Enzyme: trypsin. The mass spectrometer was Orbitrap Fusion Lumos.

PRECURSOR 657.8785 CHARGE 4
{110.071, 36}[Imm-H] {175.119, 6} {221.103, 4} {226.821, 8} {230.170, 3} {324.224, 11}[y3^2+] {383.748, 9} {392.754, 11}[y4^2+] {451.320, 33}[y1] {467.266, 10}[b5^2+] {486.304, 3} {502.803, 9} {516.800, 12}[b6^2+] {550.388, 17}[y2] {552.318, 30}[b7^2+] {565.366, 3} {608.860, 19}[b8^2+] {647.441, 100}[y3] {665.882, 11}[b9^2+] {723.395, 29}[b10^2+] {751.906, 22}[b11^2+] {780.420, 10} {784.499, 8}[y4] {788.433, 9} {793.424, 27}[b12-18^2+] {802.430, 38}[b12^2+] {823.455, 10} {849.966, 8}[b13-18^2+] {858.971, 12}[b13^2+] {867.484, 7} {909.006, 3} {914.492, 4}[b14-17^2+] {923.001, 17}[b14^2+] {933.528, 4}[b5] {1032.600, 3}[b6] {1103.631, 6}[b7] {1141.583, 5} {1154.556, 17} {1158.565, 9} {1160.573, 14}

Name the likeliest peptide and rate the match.
(tmtpro)-RNMINVALNN(deam)GTLQHPVK(tmtpro) (high, 98%)